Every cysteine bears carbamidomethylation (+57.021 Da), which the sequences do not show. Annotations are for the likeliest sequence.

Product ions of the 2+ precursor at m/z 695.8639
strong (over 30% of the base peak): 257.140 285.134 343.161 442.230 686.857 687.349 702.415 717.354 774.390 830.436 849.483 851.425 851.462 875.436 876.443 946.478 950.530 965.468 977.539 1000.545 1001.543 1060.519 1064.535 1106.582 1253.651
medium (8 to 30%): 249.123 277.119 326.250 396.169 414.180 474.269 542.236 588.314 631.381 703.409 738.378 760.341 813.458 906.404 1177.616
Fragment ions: y5 = 631.38 | y6 = 702.42 | y7 = 849.48 | y8 = 977.54 | y9 = 1106.58 | y10 = 1253.65 | b2 = 285.13 | b3 = 414.18 | b4 = 542.24 | b6 = 760.34 | b3-H2O = 396.17 | a2 = 257.14 | prec-H2O(2+) = 686.86 | prec-NH3(2+) = 687.35 | int(FE-CO) = 249.12 | int(FE) = 277.12
Candidate: HFEQFATIIER
Estimated confidence: 99%
PTMs: none | Calculated monoisotopic mass: 1389.7041 Da | Intensity explained: 44% | Measured neutral mass: 1389.713 Da

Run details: This sample is of Adineta vaga origin. Experimental condition: material: whole animal soluble protein extract. Protein digestion was performed with trypsin. Spectra were acquired on timsTOF Pro.